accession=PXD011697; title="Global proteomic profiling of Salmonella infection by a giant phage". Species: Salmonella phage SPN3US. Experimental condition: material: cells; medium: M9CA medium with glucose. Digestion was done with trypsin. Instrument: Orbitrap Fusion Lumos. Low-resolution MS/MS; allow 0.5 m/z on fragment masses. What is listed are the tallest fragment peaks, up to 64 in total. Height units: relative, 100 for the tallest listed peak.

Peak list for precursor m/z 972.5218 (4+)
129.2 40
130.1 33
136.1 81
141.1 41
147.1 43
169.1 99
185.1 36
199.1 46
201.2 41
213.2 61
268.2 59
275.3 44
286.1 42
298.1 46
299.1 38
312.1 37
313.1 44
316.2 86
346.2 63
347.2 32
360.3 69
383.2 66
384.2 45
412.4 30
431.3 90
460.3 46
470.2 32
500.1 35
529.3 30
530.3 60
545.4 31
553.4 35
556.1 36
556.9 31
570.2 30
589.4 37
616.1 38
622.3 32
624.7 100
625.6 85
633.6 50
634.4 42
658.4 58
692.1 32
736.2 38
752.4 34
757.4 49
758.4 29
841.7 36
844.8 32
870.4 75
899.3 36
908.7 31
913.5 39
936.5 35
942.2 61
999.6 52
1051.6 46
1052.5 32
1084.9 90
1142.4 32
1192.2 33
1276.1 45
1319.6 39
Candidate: (ac)-LGFAIAHALDNTAPAVDGIDSDLQNKIDVIVQALAGAK
Estimated confidence: strong
Close rivals: none found
PTMs: acetylation on the N-terminus
Theoretical neutral mass: 3886.0476 Da
Precursor error: +2.7 ppm
Intensity explained: 36%
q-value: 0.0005
Order not fixed by the main ion series: L1-G2, I5-H7, N11-A13, P14-V16, G18-I19, D20-V29, A33-L34, G36-A37
Marked peaks: y21 2+ 1084.9; b4 431.3; y9 870.4; b3 360.3; y4 346.2; b2 213.2; y6 530.3; y7 658.4; y19 2+ 999.6; y8 757.4; b10 1051.6; y25 2+ 1276.1; y3 275.3; y1 147.1; a2 185.1; b9 936.5; b7 752.4; b10 M+1 1052.5; y22 2+ 1142.4; b8 2+ 412.4; y8 M+1 758.4